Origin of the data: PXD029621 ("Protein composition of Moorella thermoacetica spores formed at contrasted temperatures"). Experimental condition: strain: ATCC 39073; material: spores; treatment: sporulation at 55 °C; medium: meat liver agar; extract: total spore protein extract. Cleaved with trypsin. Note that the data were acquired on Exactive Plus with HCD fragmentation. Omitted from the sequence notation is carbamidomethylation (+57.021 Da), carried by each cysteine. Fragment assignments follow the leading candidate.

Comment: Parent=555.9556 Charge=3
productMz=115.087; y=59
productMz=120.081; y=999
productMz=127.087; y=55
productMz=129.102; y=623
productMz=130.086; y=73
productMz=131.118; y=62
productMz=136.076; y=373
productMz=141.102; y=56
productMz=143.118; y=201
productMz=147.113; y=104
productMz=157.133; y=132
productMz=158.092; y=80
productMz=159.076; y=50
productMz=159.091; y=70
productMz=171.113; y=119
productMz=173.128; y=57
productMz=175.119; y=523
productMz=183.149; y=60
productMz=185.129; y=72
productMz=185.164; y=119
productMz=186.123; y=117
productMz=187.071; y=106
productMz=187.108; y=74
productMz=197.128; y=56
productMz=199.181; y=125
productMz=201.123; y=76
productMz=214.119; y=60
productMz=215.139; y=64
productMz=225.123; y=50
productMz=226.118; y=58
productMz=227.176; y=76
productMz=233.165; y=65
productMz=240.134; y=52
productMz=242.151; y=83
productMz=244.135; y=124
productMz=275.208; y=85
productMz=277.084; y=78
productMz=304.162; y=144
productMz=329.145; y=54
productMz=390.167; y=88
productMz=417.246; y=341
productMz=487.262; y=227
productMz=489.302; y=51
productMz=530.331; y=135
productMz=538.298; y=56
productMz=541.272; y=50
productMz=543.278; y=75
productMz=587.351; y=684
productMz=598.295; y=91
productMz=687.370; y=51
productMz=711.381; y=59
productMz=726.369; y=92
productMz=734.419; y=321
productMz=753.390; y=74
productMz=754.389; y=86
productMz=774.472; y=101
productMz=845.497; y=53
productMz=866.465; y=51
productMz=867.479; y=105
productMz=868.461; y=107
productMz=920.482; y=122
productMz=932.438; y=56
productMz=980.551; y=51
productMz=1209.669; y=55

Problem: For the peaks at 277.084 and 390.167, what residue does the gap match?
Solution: The gap equals 113.083 and corresponds to leucine or isoleucine (L/I), which has a residue mass of 113.084.

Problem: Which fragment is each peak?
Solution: 175.119 -> y1 | 304.162 -> y2 | 417.246 -> y3 | 530.331 -> y4 | 587.351 -> y5 | 734.419 -> y6 | 920.482 -> y8 | 277.084 -> b2 | 390.167 -> b3 | 932.438 -> b8 | 158.092 -> y1-NH3 | 143.118 -> internal-GL-CO | 159.076 -> internal-GE-CO | 171.113 -> internal-GL | 187.071 -> internal-GE | 199.181 -> internal-LI-CO | 227.176 -> internal-LI | 120.081 -> Imm-F

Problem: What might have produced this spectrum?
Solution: M(+15.99)ELKEVGEFGLIER (near certain)

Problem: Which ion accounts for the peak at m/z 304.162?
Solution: Peak at m/z 304.162, assigned y2: the last 2 residues (ER), charge 1+.

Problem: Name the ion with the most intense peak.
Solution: What appears at m/z 120.081 is Imm-F, namely the immonium ion of phenylalanine.